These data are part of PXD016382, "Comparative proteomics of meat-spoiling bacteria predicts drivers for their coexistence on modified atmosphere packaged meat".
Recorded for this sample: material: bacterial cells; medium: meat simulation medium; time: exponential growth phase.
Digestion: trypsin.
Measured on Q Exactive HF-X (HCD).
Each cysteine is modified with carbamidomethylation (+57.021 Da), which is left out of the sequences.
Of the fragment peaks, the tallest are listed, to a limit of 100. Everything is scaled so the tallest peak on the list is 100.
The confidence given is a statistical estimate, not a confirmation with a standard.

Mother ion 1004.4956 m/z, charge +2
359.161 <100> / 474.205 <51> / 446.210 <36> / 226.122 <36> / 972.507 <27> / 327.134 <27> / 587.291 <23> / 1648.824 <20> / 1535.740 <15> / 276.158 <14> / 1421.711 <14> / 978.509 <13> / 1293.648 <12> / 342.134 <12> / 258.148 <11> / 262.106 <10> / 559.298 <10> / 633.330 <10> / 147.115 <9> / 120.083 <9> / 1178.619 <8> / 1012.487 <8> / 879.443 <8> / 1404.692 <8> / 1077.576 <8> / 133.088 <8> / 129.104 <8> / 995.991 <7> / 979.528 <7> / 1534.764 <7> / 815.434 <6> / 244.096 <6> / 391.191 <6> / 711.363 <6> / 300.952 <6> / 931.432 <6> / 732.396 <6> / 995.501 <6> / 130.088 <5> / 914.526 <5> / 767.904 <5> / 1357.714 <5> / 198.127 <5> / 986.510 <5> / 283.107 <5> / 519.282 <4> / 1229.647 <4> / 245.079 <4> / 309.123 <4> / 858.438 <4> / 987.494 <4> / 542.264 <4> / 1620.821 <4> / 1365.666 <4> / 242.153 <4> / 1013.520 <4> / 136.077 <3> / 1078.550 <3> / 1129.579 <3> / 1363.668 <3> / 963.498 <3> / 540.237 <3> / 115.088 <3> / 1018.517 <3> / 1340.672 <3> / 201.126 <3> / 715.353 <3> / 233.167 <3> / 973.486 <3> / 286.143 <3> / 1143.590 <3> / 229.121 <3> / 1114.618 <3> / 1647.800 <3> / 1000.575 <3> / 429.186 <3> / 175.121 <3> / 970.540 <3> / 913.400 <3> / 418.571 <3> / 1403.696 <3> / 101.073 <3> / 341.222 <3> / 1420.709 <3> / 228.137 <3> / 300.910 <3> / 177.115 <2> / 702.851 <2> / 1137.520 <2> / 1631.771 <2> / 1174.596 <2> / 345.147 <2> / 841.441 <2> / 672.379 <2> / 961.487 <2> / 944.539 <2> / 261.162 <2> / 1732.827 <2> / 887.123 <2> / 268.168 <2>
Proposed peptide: [-17.0265]-QTNFIQDTVVM[+15.9949]VNKDEK 90%
Molecular formula: C86H138N22O31S
Monoisotopic mass: 2006.9619 Da
Explained intensity: 53%
Cleavages seen: 14 of 16
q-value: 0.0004
Precursor neutral mass: 2006.977 Da
Order not shown by the fragments: Q1-N3
Marked peaks:
b4+	474.205
a4+	446.210
precursor-CH4SO++	972.507
b3+	327.134
b5+	587.291
y2+	276.158
y12+	1421.711
y8+	978.509
y11+	1293.648
y2-H2O+	258.148
a5+	559.298
y5+	633.330
y1+	147.115
immonium F	120.083
y10+	1178.619
b9-H2O+	1012.487
y7+	879.443
y12-NH3+	1404.692
y9+	1077.576
y1-H2O+	129.104
precursor-NH3++	995.991
y7-CH4SO+	815.434
y3+	391.191
y12++	711.363
b8+	931.432
y6+	732.396
precursor-H2O++	995.501
y1-NH3+	130.088
y13++	767.904
y12-CH4SO+	1357.714
y4+	519.282
y11-CH4SO+	1229.647
b3-H2O+	309.123
b10+	1129.579
b6+	715.353
y10-CH4SO+	1114.618
b8-H2O+	913.400
y12-H2O+	1403.696
immonium Q	101.073
y12-NH3++	702.851
internal-QDT	345.147
y14++	841.441
y8-NH3+	961.487
b15+	1732.827